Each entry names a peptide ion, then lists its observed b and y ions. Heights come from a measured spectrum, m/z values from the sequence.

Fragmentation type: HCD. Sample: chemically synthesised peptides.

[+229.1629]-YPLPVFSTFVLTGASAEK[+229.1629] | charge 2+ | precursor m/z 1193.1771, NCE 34
376.276  37 "y1"
393.234  100 "b1"
490.286  18 "b2"
505.318  14 "y2"
576.355  17 "y3"
603.370  78 "b3"
663.387  22 "y4"
734.425  8 "y5"
791.446  28 "y6"
799.492  21 "b5"
891.996  5 "y15 2+"
892.494  42 "y7"
946.560  10 "b6"
1005.578  39 "y8"
1033.592  7 "b7"
1104.646  18 "y9"
1134.640  6 "b8"
1251.715  13 "y10"
1281.708  6 "b9"
1352.762  15 "y11"
1380.776  9 "b10"
1439.794  19 "y12"
1493.861  6 "b11"
1586.863  16 "y13"
1782.984  17 "y15"
1993.121  9 "y17"

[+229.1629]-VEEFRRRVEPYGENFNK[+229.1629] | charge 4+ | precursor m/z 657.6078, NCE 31
319.197  6 "y3 2+"
329.239  5 "b1"
376.219  6 "y4 2+"
376.276  42 "y1"
401.570  5 "b7 3+"
434.593  6 "b8 3+"
445.750  10 "b5 2+"
458.281  22 "b2"
477.607  51 "b9 3+"
490.319  81 "y2"
523.801  4 "b6 2+"
564.312  7 "b11 3+"
583.320  10 "b12 3+"
587.324  64 "b3"
626.334  39 "b13 3+"
632.013  14 "y13 3+"
637.387  35 "y3"
664.348  39 "b14 3+"
681.036  100 "y14 3+"
713.364  18 "y10 2+"
715.907  14 "b9 2+"
724.050  12 "y15 3+"
734.392  6 "b4"
751.430  23 "y4"
869.465  10 "y12 2+"
937.494  5 "y6"
996.018  11 "b14 2+"
1197.610  11 "y8"

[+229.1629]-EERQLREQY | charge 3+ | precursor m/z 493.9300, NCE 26
182.081  12 "y1"
322.682  19 "b3 2+"
359.213  40 "b1"
386.711  5 "b4 2+"
443.253  11 "b5 2+"
496.767  27 "y7 2+"
521.304  4 "b6 2+"
561.289  100 "y8 2+"
585.825  19 "b7 2+"
644.357  3 "b3"
708.367  7 "y5"
836.426  14 "y6"

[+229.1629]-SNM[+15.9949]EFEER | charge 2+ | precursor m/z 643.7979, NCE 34
175.119  56 "y1"
304.162  100 "y2"
317.202  6 "b1"
580.273  19 "y4"
707.323  12 "b4"
983.434  19 "b6"

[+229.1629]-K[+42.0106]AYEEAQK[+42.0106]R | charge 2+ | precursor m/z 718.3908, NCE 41
175.119  100 "y1"
345.224  14 "y2"
382.213  4 "b4 2+"
400.276  100 "b1"
446.734  1 "b5 2+"
471.313  55 "b2"
473.283  7 "y3"
544.320  44 "y4"
634.376  32 "b3"
673.363  22 "y5"
763.419  35 "b4"
802.405  9 "y6"
892.461  39 "b5"
963.498  20 "b6"
965.469  16 "y7"
1036.506  32 "y8"
1091.557  13 "b7"

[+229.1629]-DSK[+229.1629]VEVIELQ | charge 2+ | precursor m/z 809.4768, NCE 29
147.076  9 "y1"
260.160  8 "y2"
345.197  5 "b1"
389.203  2 "y3"
502.287  1 "y4"
509.303  14 "b5 2+"
558.837  24 "b6 2+"
615.379  34 "b7 2+"
679.900  100 "b8 2+"
736.442  71 "b9 2+"
789.487  1 "b3"
888.555  1 "b4"
1017.598  3 "b5"
1116.667  4 "b6"
1229.751  3 "b7"
1273.756  2 "y9"
1358.793  4 "b8"
1471.877  1 "b9"

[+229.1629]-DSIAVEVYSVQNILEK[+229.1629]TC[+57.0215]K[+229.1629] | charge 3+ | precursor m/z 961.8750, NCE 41
345.197  31 "b1"
376.276  15 "y1"
432.229  46 "b2"
497.810  9 "y4 2+"
536.306  15 "y2"
545.313  49 "b3"
562.331  4 "y5 2+"
616.350  83 "b4"
618.873  6 "y6 2+"
637.354  22 "y3"
675.415  7 "y7 2+"
715.419  53 "b5"
732.436  4 "y8 2+"
796.466  4 "y9 2+"
844.461  100 "b6"
846.000  2 "y10 2+"
943.530  36 "b7"
994.612  12 "y4"
1106.593  12 "b8"
1123.655  10 "y5"
1193.625  6 "b9"
1236.739  10 "y6"
1349.823  2 "y7"
1420.752  2 "b11"
1463.866  4 "y8"